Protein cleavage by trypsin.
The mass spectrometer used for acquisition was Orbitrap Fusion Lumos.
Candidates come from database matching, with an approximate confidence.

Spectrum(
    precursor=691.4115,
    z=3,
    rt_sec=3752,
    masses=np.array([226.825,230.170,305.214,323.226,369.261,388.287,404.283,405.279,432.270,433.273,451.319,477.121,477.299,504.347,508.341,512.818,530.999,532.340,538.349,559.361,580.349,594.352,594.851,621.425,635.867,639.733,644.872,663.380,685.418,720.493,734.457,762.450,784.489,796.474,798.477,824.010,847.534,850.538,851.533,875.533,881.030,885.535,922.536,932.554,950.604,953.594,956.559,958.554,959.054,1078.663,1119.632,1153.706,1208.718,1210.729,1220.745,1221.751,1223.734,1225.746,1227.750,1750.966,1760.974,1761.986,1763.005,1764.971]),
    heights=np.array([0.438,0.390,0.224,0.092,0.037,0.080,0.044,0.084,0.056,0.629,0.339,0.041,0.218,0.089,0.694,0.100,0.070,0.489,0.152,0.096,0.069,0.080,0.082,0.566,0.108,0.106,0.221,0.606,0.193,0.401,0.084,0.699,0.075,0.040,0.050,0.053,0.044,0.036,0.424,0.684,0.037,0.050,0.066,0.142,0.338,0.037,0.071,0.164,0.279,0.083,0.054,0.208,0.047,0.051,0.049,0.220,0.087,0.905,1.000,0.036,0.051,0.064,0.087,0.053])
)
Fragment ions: 451.319 [y1], 538.349 [y2], 685.418 [y3], 784.489 [y4], 885.535 [y5], 1119.632 [y7], 369.261 [b1(2+)], 953.594 [b3], 477.299 [b3(2+)], 512.818 [b4(2+)], 594.352 [b5(2+)], 644.872 [b6(2+)], 635.867 [b6-H2O(2+)], 305.214 [tag ion], 594.851 [b5(2+) 13C]
Call: (tmtpro)-K(tmtpro)TDAYTVFSK(tmtpro) - 0.90
Molecular formula: C77[13C]21H157N15[15N]6O26
Calculated monoisotopic mass: 2071.2135 Da
Mass error: -0.4 ppm
Explained intensity: 15%
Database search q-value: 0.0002
Observed mass: 2071.213 Da
Order not shown by the fragments: T2-D3
Likely also present: (tmtpro)-QVMVIGK(tmtpro)/2 at m/z 691.94, with 508.341 [y2], 532.340 [b2], 621.425 [y3], 663.380 [b3], 720.493 [y4], 762.450 [b4], 851.533 [y5], 875.533 [b5], 932.554 [b6], 950.604 [y6]